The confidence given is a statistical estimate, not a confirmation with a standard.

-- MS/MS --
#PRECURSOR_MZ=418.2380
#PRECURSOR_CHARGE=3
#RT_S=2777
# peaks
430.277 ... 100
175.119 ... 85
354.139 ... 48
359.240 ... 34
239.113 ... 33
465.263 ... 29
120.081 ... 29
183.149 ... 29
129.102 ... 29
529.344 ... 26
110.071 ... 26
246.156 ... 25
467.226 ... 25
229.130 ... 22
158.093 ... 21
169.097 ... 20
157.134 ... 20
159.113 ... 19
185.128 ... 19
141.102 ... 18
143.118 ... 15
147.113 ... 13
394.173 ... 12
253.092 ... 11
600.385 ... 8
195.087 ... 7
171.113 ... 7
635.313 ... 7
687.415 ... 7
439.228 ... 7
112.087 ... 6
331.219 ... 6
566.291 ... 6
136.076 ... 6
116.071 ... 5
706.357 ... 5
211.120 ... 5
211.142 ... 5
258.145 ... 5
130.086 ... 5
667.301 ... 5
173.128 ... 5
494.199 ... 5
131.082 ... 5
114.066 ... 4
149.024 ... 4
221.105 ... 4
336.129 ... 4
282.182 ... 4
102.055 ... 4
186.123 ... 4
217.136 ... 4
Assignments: 175.119 (y1), 246.156 (y2), 359.240 (y3), 430.277 (y4), 529.344 (y5), 600.385 (y6), 687.415 (y7), 239.113 (b2), 354.139 (b3), 467.226 (b4), 566.291 (b5), 158.093 (y1-17), 229.130 (y2-17), 221.105 (b2-18), 336.129 (b3-18), 635.313 (b6-18), 706.357 (b7-18), 211.120 (a2), 439.228 (a4), 143.118 (int AV-28), 157.134 (int AL-28), 171.113 (int AV), 185.128 (int AL), 253.092 (int HD), 258.145 (int VSA), 110.071 (imm(H)), 112.087 (imm(R-17))
Match: THDLVSAVALAR
Confidence: 99%
Mods: none; Elemental formula: C54H93N17O17; Share of listed intensity explained: 68%; Cleavages seen: 10 of 11; Source protein: Nucleoside triphosphate pyrophosphatase (SAMN04488557_3251, A0A1I7NSN6); Neutral mass: 1251.692 Da; Residues the ladder does not order: T1-H2

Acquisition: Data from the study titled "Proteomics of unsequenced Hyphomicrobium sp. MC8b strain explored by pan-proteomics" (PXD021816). The sample was obtained from Hyphomicrobium sp. MC8b. Sample conditions: strain: MC8b; material: cells; medium: mineral minimal medium; time: exponential phase; genome: PRJEB40967. The protease here was trypsin. The data come from Q Exactive HF.